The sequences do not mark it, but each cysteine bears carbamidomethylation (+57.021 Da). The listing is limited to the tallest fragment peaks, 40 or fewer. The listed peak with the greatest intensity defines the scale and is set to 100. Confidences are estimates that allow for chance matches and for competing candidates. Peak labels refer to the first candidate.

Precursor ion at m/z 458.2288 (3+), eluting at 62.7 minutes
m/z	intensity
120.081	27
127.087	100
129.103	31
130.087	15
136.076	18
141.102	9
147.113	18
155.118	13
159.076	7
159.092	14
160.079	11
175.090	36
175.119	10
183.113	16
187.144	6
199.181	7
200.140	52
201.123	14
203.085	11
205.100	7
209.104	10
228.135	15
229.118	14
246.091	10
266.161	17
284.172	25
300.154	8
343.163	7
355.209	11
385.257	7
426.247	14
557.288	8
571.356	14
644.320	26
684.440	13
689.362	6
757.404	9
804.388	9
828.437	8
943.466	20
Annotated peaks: 147.113 y1 +K, 284.172 y2 +H, 355.209 y3 +A, 426.247 y4 +A, 557.288 y5 +M, 644.320 y6 +S, 757.404 y7 +L, 828.437 y8 +A, 943.466 y9 +D, 203.085 b2 +AM, 129.103 y1-H2O, 130.087 y1-NH3, 266.161 y2-H2O, 175.090 a2, 300.154 IDA internal, 343.163 NID internal
Likeliest peptide: AMNIDALSMAAHK (confidence 0.99)
Formula: C57H97N17O18S2 | Calculated monoisotopic mass: 1371.6639 Da | Error: +0.5 ppm | Bond coverage: 10 of 12

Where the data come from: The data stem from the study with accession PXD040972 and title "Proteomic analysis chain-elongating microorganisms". Conditions of this sample: organism: Clostridium kluyveri-dominated enrichment culture; material: cell pellet; medium: mineral medium. Cleaved with trypsin. Measured on Q Exactive (HCD).